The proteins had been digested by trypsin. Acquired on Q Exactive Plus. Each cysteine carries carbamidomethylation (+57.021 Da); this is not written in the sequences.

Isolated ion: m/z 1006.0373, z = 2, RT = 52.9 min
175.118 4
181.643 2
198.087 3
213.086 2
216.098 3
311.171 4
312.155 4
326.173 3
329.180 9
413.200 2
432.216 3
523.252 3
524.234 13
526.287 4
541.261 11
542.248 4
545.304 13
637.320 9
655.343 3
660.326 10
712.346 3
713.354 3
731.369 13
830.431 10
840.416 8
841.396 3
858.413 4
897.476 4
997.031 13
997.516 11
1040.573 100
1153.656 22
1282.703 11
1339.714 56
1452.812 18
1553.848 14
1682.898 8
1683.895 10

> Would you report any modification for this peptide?
Nope.

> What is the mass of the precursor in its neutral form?
2010.060 Da, calculated as (m/z − 1.00728) × 2.

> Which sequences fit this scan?
QSIETLGELPIVADIQER
Est. probability: 99%
Other contenders: nothing close

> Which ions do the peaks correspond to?
1040.573 (y9) | 1339.714 (y12) | 1153.656 (y10) | 1452.812 (y13) | 1553.848 (y14) | 731.369 (y6) | 545.304 (y4) | 997.031 (precursor-H2O^2+) | 1282.703 (y11) | 541.261 (b5-H2O) | 997.516 (precursor-NH3^2+) | 1683.895 (y15 13C) | 660.326 (y5) | 830.431 (y7) | 329.180 (b3) | 1682.898 (y15) | 840.416 (b8-H2O) | 542.248 (b5-NH3) | 312.155 (b3-NH3) | 311.171 (b3-H2O) | 858.413 (b8) | 175.118 (y1) | 216.098 (b2) | 713.354 (y6-H2O) | 712.346 (b7-NH3) | 841.396 (b8-NH3) | 198.087 (b2-H2O) | 432.216 (y3)

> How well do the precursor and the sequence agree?
From the calculated m/z, 1006.0389, an error of -1.6 ppm follows.

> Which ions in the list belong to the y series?
y1, y3, y4, y5, y6, y7, y9, y10, y11, y12, y13, y14 and y15.